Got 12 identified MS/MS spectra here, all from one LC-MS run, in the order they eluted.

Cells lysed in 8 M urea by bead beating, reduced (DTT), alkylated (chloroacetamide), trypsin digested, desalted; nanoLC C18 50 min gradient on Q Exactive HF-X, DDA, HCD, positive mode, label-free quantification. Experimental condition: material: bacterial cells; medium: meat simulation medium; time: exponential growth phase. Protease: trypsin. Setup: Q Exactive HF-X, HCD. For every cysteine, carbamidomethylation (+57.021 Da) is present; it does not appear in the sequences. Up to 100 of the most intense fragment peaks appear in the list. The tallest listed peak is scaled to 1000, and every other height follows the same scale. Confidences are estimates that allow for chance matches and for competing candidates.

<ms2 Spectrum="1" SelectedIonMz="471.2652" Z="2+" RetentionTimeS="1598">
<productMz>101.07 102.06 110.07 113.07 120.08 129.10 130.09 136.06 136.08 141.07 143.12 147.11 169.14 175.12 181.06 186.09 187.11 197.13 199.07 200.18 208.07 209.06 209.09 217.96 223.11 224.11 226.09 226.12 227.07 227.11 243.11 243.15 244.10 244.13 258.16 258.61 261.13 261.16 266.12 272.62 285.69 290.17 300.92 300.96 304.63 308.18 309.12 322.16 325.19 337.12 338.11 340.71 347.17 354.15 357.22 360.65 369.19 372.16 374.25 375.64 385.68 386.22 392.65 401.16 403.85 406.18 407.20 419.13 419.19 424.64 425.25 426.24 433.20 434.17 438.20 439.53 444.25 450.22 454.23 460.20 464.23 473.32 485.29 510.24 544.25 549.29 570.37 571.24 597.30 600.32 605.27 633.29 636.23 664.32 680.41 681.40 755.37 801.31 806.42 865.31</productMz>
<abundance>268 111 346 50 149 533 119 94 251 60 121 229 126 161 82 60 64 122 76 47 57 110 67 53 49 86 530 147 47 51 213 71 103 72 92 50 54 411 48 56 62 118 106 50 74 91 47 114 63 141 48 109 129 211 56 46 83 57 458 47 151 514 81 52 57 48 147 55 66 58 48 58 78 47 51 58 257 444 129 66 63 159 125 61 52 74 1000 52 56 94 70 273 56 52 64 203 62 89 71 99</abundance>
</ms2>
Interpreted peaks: y1 147.11, y2 261.16, y3 374.25, y4 473.32, y5 570.37, y5(2+) 285.69, b2 244.10, b3 372.16, y1-H2O 129.10, y1-NH3 130.09, y2-H2O 243.15, y2-NH3 244.13, y3-NH3 357.22, y6-NH3 681.40, b2-H2O 226.09, b2-NH3 227.07, b3-H2O 354.15, a1 102.06, internal QPV 325.19, immonium Q 101.07
Peptide candidates: {"ENQPVLNK": "99%"}

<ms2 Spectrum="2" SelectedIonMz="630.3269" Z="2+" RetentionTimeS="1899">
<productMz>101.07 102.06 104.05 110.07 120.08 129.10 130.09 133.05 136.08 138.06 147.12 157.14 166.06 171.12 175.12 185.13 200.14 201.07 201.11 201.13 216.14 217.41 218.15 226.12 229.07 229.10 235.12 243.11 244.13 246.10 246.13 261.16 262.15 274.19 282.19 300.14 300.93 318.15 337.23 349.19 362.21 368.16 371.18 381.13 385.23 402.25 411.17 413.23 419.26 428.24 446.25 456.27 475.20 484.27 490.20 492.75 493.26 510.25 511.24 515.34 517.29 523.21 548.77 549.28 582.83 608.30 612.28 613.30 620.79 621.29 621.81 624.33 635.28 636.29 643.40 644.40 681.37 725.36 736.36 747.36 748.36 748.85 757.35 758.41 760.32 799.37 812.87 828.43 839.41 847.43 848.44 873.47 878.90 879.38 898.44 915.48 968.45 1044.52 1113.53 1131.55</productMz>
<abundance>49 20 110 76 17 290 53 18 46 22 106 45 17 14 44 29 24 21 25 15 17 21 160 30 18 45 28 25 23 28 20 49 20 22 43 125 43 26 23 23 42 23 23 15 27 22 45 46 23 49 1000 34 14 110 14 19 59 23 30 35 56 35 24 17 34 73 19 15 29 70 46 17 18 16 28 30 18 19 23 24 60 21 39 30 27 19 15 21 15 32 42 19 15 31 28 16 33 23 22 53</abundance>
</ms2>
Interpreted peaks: y1 147.12, y2 261.16, y3 362.21, y5 624.33, y6 681.37, y7 828.43, y8 915.48, y9 1044.52, y10 1131.55, b2 216.14, b6 636.29, b7 799.37, b8 898.44, b10 1113.53, y1-H2O 129.10, y1-NH3 130.09, y2-NH3 244.13, prec-NH3(2+) 621.81, immonium E 102.06, immonium F 120.08, immonium Y 136.08
Peptide candidates: {"KSESFGYVTNK": "90%"}

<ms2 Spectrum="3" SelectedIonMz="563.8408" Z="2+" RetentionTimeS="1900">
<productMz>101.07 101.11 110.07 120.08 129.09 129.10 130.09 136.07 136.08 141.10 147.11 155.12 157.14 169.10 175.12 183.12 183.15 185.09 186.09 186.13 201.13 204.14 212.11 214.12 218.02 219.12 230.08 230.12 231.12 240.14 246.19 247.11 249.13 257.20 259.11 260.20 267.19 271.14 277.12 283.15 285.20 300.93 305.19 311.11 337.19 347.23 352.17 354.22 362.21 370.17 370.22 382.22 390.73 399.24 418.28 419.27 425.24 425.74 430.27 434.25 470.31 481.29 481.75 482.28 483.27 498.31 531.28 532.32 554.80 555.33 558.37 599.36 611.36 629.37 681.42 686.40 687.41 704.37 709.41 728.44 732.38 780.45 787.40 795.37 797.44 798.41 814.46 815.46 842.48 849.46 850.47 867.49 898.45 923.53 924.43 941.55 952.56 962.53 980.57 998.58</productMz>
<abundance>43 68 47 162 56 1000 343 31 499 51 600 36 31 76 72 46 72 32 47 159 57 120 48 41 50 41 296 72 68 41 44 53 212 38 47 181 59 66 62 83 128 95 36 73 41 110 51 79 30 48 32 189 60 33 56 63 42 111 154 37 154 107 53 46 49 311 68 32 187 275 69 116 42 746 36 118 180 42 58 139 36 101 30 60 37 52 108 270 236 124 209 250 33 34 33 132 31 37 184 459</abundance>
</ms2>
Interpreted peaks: y1 147.11, y2 260.20, y3 347.23, y4 418.28, y6 629.37, y7 728.44, y8 842.48, y9 941.55, y10 998.58, b2 186.13, b3 285.20, b4 399.24, b5 498.31, b7 709.41, b8 780.45, b8(2+) 390.73, b9 867.49, b9(2+) 434.25, b10 980.57, y1-H2O 129.10, y1-NH3 130.09, y6-H2O 611.36, b2-NH3 169.10, b3-H2O 267.19, b4-NH3 382.22, b5-NH3 481.29, b9-H2O 849.46, b9-H2O(2+) 425.24, a1 101.11, a3 257.20, a5 470.31, a7 681.42, prec-NH3(2+) 555.33, internal SI-H2O 183.12, internal NA 186.09, internal SI 201.13, internal PN 212.11, internal VN 214.12, internal GVN 271.14, internal PNA 283.15, internal PNAS 370.17, internal PNASI 483.27
Peptide candidates: {"KGVNVPNASIK": "99%"}

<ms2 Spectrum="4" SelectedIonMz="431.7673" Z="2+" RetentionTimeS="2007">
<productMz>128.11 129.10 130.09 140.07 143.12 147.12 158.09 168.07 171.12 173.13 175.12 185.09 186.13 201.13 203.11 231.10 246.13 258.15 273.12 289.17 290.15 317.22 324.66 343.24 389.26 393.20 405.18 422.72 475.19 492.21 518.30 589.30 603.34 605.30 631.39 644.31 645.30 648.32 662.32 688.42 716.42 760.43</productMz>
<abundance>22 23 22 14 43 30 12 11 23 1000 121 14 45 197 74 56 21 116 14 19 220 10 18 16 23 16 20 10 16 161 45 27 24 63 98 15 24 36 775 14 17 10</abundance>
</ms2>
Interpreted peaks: y1 175.12, b2 258.15, b4 518.30, b5 631.39, y1-NH3 158.09, y6-H2O 716.42, a3 343.24
Peptide candidates: {"KEIFLGR": "90%"}

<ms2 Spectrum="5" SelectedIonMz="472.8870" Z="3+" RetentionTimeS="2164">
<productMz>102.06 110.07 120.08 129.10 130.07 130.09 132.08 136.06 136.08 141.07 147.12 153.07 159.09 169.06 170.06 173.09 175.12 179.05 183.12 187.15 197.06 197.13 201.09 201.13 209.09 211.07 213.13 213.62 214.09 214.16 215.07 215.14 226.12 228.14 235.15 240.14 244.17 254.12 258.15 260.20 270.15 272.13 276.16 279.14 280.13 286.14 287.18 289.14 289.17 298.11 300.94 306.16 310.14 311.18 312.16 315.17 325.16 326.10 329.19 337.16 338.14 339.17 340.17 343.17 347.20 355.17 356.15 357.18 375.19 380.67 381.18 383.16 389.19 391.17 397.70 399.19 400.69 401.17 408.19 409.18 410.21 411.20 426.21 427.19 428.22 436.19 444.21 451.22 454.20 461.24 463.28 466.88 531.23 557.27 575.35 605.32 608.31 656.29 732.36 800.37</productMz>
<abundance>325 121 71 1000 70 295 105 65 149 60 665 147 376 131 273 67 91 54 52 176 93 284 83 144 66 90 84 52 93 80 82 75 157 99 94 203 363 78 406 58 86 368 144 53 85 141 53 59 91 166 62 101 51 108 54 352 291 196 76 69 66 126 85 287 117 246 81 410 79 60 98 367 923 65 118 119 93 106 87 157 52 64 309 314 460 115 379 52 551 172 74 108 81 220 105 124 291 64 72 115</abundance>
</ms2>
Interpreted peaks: y1 175.12, y2 289.17, y3(2+) 213.62, y4 557.27, y6 800.37, y6(2+) 400.69, y7(2+) 451.22, y8(2+) 531.23, b3-NH3 339.17, b6-H2O 656.29, a2 214.16, prec-H2O(3+) 466.88, immonium H 110.07, immonium W 159.09
Peptide candidates: {"QLNCTGWMHNR": "90%"}

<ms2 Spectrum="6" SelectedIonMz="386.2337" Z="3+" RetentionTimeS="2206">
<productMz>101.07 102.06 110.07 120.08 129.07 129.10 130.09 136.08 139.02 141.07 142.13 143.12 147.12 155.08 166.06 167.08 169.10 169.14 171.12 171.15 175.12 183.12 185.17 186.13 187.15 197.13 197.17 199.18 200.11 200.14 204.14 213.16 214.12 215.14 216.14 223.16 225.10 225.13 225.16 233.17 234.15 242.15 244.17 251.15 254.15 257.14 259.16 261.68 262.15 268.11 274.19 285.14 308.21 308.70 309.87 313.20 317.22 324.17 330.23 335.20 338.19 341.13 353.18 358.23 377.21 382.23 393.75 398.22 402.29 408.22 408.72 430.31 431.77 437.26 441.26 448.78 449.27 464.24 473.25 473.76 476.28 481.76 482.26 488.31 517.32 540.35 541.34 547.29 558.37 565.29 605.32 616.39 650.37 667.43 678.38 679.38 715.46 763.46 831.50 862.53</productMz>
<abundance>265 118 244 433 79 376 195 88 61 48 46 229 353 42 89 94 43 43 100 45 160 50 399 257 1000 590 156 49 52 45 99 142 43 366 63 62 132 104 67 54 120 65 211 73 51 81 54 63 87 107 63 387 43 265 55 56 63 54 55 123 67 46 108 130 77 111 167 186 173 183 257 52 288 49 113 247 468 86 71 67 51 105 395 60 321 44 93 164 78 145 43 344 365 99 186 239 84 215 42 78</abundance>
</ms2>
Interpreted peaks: y1 175.12, y2 274.19, y3 402.29, y4 517.32, y4(2+) 259.16, y5 616.39, y5(2+) 308.70, y6 715.46, y6(2+) 358.23, y7(2+) 393.75, y8-H2O(2+) 448.78, y8-NH3(2+) 449.27, b2-H2O 225.13, b3-H2O 353.18, a1 102.06, a2 215.14, immonium Q 101.07
Peptide candidates: {"ELQAVVDKVR": "99%"}
Further peaks fit a co-eluting peptide: VSHLIEVTEK, 3+, precursor 385.56. Ions: y1 147.12, b3 324.17, y3 377.21, b4 437.26, y4 476.28, y5 605.32, y7 831.50

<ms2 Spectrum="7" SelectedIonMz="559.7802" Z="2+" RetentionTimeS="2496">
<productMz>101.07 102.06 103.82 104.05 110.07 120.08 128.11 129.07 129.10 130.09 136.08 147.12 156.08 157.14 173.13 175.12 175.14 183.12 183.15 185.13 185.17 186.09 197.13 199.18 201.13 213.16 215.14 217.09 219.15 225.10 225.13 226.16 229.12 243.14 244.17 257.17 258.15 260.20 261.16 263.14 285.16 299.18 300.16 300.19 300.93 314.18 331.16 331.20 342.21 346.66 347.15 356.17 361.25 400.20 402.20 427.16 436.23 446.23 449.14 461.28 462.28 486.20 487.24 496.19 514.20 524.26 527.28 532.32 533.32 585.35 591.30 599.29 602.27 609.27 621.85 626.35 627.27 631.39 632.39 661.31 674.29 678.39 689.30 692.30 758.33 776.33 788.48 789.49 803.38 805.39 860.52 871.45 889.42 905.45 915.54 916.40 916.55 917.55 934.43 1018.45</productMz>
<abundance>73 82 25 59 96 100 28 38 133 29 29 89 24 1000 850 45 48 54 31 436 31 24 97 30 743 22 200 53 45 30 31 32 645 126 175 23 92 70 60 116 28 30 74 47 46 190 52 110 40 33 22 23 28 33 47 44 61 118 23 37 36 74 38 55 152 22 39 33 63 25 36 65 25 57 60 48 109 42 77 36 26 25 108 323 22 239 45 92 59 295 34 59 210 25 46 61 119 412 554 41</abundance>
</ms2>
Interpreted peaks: y1 147.12, y2 244.17, y3 331.20, y4 446.23, y6 692.30, y6(2+) 346.66, y7 805.39, y8 934.43, y9(2+) 524.26, b2 185.13, b3 314.18, y1-H2O 129.10, y1-NH3 130.09, y2-H2O 226.16, y6-H2O 674.29, a2 157.14, internal MDDS 449.14, immonium E 102.06, immonium M 104.05
Peptide candidates: {"AIEIMDDSPK": "99%"}

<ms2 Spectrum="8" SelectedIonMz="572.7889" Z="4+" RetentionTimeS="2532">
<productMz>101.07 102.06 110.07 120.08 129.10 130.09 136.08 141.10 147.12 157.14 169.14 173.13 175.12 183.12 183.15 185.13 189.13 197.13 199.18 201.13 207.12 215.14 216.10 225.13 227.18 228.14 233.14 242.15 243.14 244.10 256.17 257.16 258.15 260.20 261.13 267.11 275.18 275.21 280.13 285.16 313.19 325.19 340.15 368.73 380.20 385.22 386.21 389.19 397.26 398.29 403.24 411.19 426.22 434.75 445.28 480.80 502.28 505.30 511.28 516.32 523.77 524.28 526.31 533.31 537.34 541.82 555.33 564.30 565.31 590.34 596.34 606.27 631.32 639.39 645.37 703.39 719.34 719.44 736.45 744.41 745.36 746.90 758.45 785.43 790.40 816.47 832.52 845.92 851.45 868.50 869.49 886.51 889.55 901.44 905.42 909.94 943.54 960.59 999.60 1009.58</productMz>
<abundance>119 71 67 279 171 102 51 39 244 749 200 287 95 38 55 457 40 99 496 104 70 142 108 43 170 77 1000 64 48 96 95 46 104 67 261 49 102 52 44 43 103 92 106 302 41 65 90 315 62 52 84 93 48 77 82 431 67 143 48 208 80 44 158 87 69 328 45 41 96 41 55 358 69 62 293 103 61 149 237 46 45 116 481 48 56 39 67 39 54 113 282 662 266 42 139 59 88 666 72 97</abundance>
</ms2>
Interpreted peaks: y1 147.12, y2 260.20, y3 397.26, y4 526.31, y5 639.39, y6 736.45, y6(2+) 368.73, y15(2+) 909.94, b2 227.18, y1-H2O 129.10, y1-NH3 130.09, a2 199.18, immonium Q 101.07, immonium E 102.06, immonium H 110.07
Peptide candidates: {"ILNEECQHLDEGNPIEHIK": "90%"}

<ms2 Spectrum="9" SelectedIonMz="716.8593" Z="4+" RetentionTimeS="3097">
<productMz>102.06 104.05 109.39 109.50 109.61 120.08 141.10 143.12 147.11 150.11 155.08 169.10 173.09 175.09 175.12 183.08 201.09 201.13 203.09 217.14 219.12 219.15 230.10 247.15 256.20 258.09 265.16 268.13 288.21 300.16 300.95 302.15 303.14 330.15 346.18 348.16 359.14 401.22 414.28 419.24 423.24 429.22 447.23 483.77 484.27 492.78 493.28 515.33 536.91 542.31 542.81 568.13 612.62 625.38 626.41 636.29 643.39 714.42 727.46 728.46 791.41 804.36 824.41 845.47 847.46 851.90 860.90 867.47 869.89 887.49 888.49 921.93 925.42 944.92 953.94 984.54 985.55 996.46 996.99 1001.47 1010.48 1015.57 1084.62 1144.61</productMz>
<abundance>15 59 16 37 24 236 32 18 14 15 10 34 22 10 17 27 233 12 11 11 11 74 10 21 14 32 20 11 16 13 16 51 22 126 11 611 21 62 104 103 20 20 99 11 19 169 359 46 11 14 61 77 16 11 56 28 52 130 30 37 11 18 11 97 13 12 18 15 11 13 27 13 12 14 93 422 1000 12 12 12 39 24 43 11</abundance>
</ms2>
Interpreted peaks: y1 147.11, y4 414.28, y5 515.33, y6 643.39, y7 714.42, y8 845.47, y8(2+) 423.24, y10 1015.57, y11 1144.61, b2 169.10, b9 824.41, b16(2+) 804.36, b17(2+) 860.90, b18(2+) 925.42, b19(2+) 953.94, b19(3+) 636.29, b20(2+) 1010.48, y6-H2O 625.38, b17-H2O(2+) 851.90, b19-H2O(2+) 944.92, b20-H2O(2+) 1001.47, a2 141.10, internal LEG 300.16, internal PFG 302.15, immonium E 102.06, immonium M 104.05, immonium F 120.08
Peptide candidates: {"APFGGGVHTPEM(ox)HADSLEGLMAQTPGLK": "90%"}
Further peaks fit a co-eluting peptide: EAFVPCTPAGIIR, 2+, precursor 715.89. Ions: y1 175.12, b2 201.09, y2 288.21, b3 348.16, b4 447.23, y6 626.41, y7 727.46, y8 887.49, y9 984.54

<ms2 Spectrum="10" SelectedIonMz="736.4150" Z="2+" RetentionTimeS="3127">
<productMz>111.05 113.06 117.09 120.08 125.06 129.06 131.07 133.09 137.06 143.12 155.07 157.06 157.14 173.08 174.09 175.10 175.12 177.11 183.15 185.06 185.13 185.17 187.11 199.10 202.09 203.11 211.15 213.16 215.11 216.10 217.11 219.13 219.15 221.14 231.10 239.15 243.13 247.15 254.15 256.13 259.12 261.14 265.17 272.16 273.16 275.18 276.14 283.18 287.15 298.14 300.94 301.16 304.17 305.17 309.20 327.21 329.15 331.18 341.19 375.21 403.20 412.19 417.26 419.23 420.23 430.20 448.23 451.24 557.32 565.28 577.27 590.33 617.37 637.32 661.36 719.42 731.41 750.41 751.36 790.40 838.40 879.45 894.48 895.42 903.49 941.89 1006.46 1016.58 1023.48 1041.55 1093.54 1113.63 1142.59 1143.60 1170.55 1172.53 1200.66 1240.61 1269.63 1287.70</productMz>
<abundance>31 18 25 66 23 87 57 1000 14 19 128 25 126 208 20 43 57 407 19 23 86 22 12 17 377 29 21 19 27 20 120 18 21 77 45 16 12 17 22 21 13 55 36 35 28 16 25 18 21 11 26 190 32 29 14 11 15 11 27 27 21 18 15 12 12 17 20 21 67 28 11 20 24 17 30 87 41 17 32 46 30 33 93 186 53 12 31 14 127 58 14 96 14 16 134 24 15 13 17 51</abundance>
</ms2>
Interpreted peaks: y3 275.18, y6 590.33, y7 661.36, y7(2+) 331.18, y8 790.40, y9 903.49, y10 1016.58, y11 1113.63, y11(2+) 557.32, y12 1200.66, y13 1287.70, b2 185.13, b3 272.16, b3-H2O 254.15, b4-H2O 341.19, a2 157.14
Peptide candidates: {"AISSPLLEASIDGAK": "90%"}
Further peaks fit a co-eluting peptide: SNVFQGSWNFER, 2+, precursor 735.85. Ions: y1 175.12, b2 202.09, b3 301.16, y2 304.17, b4 448.23, y3 451.24, y4 565.28, y5 751.36, y6 838.40, y7 895.42, y8 1023.48, y9 1170.55, y10 1269.63

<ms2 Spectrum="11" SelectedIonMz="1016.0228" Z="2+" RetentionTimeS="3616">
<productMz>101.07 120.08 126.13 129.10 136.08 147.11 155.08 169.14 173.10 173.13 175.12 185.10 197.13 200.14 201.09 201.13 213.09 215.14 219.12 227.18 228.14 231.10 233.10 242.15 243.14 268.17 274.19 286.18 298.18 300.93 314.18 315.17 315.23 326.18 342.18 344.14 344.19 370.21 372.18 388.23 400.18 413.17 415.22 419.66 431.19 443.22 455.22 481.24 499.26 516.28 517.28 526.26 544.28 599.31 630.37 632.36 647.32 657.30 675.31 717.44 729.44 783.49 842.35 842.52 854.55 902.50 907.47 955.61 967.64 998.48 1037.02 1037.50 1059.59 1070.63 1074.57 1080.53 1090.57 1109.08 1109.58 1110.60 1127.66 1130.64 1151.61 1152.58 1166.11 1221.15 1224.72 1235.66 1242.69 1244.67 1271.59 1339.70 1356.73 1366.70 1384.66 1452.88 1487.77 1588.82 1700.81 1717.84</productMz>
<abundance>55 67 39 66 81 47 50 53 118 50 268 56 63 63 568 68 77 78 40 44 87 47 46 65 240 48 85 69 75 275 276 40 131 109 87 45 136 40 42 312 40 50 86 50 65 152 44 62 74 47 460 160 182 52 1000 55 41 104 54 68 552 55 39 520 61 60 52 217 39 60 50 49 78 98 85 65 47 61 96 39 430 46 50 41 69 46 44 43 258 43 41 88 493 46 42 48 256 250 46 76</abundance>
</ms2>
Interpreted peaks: y1 175.12, y2 274.19, y3 388.23, y4 517.28, y5 630.37, y6 729.44, y7 842.52, y8 955.61, y9 1070.63, y10 1127.66, y11 1242.69, y12 1356.73, y13 1487.77, y14 1588.82, y15 1717.84, b2 201.09, b3 314.18, b4 443.22, b5 544.28, b6 675.31, y12-NH3 1339.70, y16-NH3(2+) 907.47, b5-H2O 526.26, b6-H2O 657.30, b13-NH3 1384.66, a2 173.10, a3 286.18, a4 415.22, a6 647.32, internal ET-H2O 213.09, internal EI-CO 215.14, internal IL 227.18, internal ET 231.10, internal TM 233.10, internal EI 243.14, internal IET-H2O 326.18, internal IET 344.19, internal EIE 372.18
Peptide candidates: {"AEIETMNDGDILVLENVR": "99%"}

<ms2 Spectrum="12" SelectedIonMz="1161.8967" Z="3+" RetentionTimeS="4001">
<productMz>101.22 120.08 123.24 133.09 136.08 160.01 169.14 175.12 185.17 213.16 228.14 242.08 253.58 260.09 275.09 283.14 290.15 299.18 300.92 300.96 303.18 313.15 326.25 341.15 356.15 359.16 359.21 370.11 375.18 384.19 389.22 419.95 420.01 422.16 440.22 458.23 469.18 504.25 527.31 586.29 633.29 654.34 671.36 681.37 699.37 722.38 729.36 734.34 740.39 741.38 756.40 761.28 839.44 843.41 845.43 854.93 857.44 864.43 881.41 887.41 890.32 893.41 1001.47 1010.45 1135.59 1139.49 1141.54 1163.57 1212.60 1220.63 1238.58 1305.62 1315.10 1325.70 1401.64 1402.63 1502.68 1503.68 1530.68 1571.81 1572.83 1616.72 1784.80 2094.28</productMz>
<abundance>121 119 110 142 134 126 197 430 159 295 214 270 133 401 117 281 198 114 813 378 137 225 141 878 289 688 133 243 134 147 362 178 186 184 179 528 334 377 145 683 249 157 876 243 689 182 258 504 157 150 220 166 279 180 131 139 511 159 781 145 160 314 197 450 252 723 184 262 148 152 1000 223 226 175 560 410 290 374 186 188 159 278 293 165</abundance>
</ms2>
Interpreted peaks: y1 175.12, y2 290.15, y3 389.22, y4 504.25, y5 633.29, y6 734.34, y7 881.41, y8 1010.45, y9 1139.49, y10 1238.58, y11 1401.64, y12 1502.68, y13 1616.72, y15 1784.80, b3 260.09, b4 359.16, b5 458.23, b6 586.29, b7 699.37, b8 756.40, b9 857.44, b12 1212.60, y22-NH3(2+) 1305.62, b3-H2O 242.08, b4-H2O 341.15, b5-H2O 440.22, b7-H2O 681.37, b9-H2O 839.44, internal VQ 228.14, internal NPA 283.14, internal QIG 299.18, internal PEE 356.15, internal PANT 384.19, internal PEEILM(ox) 729.36, immonium F 120.08, immonium Y 136.08, y12 13C 1503.68
Peptide candidates: {"DGSVVQIGTPEEILM(ox)NPANTYVEEFTEDVDR": "99%"}